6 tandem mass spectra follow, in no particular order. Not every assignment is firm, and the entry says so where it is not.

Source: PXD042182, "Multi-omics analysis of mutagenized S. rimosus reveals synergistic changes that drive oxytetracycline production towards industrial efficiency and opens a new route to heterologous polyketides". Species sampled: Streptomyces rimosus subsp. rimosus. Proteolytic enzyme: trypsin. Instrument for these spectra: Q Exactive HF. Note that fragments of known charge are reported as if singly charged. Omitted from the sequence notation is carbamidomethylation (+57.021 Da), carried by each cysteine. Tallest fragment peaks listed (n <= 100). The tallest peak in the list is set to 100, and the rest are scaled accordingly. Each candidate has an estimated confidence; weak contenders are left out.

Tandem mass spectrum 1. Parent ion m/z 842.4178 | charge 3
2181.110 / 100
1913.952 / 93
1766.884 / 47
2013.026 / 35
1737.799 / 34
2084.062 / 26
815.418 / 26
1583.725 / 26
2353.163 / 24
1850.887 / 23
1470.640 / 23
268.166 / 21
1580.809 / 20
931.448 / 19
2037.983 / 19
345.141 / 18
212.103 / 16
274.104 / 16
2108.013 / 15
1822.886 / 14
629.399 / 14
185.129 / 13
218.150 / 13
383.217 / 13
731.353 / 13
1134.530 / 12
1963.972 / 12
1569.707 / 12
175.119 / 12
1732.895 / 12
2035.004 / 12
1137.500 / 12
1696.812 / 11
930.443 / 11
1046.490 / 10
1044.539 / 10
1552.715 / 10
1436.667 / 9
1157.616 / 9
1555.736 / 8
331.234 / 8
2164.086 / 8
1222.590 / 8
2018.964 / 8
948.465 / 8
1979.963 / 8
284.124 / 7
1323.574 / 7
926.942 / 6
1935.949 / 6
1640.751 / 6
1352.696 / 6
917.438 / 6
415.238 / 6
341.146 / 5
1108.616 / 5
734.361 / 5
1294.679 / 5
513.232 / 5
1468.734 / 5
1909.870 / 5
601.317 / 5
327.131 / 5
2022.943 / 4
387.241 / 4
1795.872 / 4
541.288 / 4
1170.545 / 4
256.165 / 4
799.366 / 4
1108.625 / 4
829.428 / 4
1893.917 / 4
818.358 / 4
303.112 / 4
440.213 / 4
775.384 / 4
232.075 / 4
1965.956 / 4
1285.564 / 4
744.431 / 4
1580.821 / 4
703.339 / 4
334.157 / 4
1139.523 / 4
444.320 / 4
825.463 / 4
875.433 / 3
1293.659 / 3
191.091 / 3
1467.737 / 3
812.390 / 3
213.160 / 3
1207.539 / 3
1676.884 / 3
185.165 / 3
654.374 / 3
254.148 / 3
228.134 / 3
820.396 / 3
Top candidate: ATGDPAVFWLDEDRAHDANLIAK
Confidence: almost certain
Fragment ions:
- 218.150: y2 +AK
- 331.234: y3 +I
- 444.320: y4 +L
- 629.399: y6 +AN
- 744.431: y7 +D
- 1108.625: y10 +RAH
- 1352.696: y12 +ED
- 1467.737: y13 +D
- 734.361: y13++
- 1580.809: y14 +L
- 1766.884: y15 +W
- 1913.952: y16 +F
- 2013.026: y17 +V
- 2084.062: y18 +A
- 2181.110: y19 +P
- 2353.163: y21 +GD
- 345.141: b4
- 513.232: b6 +PA
- 875.433: y15-NH3++
- 2164.086: y19-NH3
- 212.103: b3-H2O
- 327.131: b4-H2O
- 1555.736: b14-H2O
- 185.129: internal IA
- 228.134: internal NL
- 268.166: internal PAV
- 274.104: internal TGD
- 284.124: internal DPA
- 334.157: internal FW
- 341.146: internal GDPA
- 415.238: internal PAVF
- 601.317: internal PAVFW
- 1468.734: y13 isotope

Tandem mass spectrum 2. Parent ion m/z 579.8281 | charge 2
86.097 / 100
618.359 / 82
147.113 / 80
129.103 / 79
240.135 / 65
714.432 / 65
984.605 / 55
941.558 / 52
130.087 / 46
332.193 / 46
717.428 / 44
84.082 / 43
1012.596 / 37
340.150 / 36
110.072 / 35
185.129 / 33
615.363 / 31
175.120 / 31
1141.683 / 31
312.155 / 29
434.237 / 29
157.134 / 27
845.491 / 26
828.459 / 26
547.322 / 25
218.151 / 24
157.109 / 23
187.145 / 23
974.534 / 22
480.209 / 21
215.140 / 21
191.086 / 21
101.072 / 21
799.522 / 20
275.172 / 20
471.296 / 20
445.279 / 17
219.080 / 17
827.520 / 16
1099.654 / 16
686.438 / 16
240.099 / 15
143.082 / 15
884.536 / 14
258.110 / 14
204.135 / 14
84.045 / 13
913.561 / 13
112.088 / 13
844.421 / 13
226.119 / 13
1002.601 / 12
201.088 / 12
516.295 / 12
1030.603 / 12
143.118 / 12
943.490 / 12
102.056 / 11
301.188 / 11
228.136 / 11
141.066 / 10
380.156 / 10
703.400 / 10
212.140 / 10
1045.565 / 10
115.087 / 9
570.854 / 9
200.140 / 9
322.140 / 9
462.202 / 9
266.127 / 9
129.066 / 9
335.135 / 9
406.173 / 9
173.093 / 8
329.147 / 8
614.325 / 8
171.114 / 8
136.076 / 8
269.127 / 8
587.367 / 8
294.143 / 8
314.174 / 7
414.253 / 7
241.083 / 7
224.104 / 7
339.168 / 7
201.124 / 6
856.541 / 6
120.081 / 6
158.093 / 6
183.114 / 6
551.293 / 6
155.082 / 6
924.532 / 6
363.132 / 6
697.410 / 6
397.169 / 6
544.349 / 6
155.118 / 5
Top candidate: LAEQVAITSAR
Confidence: almost certain
Fragment ions:
- 175.120: y1 +R
- 434.237: y4 +TSA
- 547.322: y5 +I
- 618.359: y6 +A
- 717.428: y7 +V
- 845.491: y8 +Q
- 974.534: y9 +E
- 1045.565: y10 +A
- 185.129: b2 +LA
- 314.174: b3 +E
- 157.109: y1-H2O
- 158.093: y1-NH3
- 828.459: y8-NH3
- 157.134: a2
- 329.147: internal AEQ
- 84.045: imm(E-H2O)
- 86.097: imm(L/I)
- 101.072: imm(Q)
- 102.056: imm(E)
- 112.088: imm(R-NH3)

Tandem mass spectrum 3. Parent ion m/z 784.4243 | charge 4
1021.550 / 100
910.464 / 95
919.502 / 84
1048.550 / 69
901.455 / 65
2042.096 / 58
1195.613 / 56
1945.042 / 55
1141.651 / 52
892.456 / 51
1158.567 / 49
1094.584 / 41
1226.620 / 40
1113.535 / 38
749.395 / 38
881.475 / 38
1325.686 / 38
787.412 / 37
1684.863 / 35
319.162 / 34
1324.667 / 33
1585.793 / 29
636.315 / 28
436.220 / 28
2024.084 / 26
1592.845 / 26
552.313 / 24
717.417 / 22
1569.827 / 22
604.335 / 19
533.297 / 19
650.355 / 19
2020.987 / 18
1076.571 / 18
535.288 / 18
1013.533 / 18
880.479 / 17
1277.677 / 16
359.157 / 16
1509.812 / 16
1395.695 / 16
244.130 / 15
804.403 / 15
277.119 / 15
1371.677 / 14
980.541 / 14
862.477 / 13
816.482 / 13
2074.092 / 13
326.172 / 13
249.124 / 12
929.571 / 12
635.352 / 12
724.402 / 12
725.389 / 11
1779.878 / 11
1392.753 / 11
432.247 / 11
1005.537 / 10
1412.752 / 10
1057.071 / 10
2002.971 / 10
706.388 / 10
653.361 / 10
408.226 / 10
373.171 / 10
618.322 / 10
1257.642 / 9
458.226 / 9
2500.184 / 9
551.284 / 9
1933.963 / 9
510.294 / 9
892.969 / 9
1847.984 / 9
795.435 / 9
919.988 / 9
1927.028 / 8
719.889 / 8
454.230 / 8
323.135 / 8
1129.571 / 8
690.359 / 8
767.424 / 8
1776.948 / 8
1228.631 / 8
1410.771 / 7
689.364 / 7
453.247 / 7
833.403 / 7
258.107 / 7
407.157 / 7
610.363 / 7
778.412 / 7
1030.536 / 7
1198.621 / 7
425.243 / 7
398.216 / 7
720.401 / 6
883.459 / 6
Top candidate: QGPGLVTAADIAPPAGVEVHNPDLVLATLNGK
Confidence: about even
Fragment ions:
- 453.247: b5
- 552.313: b6 +V
- 653.361: b7 +T
- 724.402: b8 +A
- 795.435: b9 +A
- 910.464: b10 +D
- 1094.584: b12 +IA
- 1927.028: y19-NH3
- 2024.084: y20-NH3
- 323.135: b4-NH3
- 436.220: b5-NH3
- 535.288: b6-NH3
- 635.352: b7-H2O
- 706.388: b8-H2O
- 778.412: b9-NH3
- 892.456: b10-H2O
- 1005.537: b11-H2O
- 1076.571: b12-H2O

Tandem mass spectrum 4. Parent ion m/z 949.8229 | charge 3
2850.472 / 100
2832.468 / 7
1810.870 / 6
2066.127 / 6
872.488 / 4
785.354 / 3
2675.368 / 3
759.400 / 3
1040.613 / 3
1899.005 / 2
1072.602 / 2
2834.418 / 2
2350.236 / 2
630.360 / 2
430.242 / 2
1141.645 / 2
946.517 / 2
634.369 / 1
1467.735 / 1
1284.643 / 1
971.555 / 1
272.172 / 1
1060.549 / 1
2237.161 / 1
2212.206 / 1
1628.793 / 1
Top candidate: LGNLVHPDVPVGGEEDFTVLETVGTPR
Confidence: highly likely
Fragment ions:
- 272.172: y2 +PR
- 430.242: y4 +GT
- 630.360: y6 +TV
- 759.400: y7 +E
- 872.488: y8 +L
- 971.555: y9 +V
- 1072.602: y10 +T
- 634.369: b6
- 1141.645: b11
- 1628.793: b16

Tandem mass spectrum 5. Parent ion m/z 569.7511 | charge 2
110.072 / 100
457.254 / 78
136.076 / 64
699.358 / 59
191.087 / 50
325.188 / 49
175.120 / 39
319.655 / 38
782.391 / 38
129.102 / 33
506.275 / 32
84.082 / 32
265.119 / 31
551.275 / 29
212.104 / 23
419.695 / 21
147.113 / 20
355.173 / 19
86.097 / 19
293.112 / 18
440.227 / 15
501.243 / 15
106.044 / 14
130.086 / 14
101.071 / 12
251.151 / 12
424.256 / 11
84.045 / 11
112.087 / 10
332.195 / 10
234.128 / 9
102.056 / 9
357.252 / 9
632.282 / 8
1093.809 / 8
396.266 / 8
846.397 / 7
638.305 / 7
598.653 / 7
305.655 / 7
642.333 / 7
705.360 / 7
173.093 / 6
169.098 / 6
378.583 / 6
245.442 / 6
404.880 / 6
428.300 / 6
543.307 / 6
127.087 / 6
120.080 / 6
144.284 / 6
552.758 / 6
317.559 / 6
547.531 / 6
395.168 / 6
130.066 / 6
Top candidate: YEM[Oxidation]GGQPGQR
Confidence: almost certain
Fragment ions:
- 175.120: y1 +R
- 457.254: y4 +PGQ
- 642.333: y6 +GQ
- 699.358: y7 +G
- 846.397: y8 +M[Oxidation]
- 293.112: b2 +YE
- 440.227: y4-NH3
- 782.391: y8-CH4SO
- 265.119: a2
- 84.045: imm(E-H2O)
- 101.071: imm(Q)
- 102.056: imm(E)
- 112.087: imm(R-NH3)
- 136.076: imm(Y)

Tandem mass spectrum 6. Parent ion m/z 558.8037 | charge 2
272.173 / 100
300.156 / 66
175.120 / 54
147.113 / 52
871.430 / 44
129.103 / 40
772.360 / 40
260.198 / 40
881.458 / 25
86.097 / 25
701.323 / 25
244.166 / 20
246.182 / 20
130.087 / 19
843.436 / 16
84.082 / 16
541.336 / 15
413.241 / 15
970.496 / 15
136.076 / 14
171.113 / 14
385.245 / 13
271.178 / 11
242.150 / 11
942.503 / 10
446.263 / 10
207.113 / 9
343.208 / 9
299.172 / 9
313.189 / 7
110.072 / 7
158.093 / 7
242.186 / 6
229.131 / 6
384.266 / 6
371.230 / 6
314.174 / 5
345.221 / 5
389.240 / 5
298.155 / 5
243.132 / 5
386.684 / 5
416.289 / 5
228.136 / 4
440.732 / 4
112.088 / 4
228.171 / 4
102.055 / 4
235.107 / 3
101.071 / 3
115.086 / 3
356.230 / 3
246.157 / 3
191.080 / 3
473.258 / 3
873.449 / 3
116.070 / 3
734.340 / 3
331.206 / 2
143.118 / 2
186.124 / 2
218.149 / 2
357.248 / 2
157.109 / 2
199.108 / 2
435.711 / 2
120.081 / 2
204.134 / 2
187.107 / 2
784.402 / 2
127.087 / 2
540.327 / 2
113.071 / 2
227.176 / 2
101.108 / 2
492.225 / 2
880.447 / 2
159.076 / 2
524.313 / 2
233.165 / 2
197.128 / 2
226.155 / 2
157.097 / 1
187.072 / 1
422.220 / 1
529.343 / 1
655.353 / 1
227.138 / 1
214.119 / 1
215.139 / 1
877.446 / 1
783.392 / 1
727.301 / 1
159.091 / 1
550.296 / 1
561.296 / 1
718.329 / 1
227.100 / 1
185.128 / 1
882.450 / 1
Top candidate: SRENVDAVVK
Confidence: highly likely
Fragment ions:
- 147.113: y1 +K
- 246.182: y2 +V
- 416.289: y4 +AV
- 701.323: b6
- 772.360: b7 +A
- 386.684: b7++
- 871.430: b8 +V
- 970.496: b9 +V
- 129.103: y1-H2O
- 130.087: y1-NH3
- 228.171: y2-H2O
- 843.436: a8
- 942.503: a9
- 550.296: precursor-NH3++
- 84.082: imm(K-NH3)
- 101.108: imm(K)
- 102.055: imm(E)
- 112.088: imm(R-NH3)